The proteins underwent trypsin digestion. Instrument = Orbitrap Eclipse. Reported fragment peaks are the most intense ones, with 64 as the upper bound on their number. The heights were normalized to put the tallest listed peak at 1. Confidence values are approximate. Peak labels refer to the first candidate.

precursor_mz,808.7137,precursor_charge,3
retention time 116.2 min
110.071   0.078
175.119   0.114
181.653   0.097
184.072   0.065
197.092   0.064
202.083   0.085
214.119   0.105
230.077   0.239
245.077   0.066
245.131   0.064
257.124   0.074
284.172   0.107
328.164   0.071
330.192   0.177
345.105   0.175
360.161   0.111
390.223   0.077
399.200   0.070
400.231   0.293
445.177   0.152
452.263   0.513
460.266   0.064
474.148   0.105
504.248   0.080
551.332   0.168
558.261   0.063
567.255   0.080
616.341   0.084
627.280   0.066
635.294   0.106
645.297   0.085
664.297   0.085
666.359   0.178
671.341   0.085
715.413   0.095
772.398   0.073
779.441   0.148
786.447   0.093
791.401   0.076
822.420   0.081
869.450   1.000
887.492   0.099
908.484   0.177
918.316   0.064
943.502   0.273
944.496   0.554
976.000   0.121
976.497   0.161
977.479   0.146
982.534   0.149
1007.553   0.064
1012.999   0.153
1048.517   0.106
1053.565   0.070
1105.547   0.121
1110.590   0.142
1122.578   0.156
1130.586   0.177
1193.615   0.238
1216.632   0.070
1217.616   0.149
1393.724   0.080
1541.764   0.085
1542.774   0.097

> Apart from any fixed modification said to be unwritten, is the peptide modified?
Yes, this peptide carries oxidation on M8.

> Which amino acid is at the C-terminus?
K, that is, lysine.

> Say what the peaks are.
110.071 is imm(H); 202.083 is a2; 230.077 is b2; 284.172 is y2; 345.105 is b3; 390.223 is y7^2+; 445.177 is int PAEM(ox); 452.263 is y4; 474.148 is b4; 551.332 is y5; 558.261 is int PAEM(ox)L; 645.297 is int PAEM(ox)LS; 666.359 is y6; 779.441 is y7; 908.484 is y8; 918.316 is b8; 976.000 is y18^2+; 976.497 is y18^2+ isotope; 1007.553 is y9; 1105.547 is y10-NH3; 1122.578 is y10; 1193.615 is y11; 1393.724 is y13

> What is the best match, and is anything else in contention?
NDDEPAEM(ox)LSIADVEIDVPAHK
Assignment confidence: almost certain
Probable second peptide in the scan: MLDFGALPPEINSGR [z=2] - 175.119 is y1; 245.131 is b2; 360.161 is b3; 772.398 is y7; 869.450 is y8; 982.534 is y9; 1053.565 is y10; 1110.590 is y11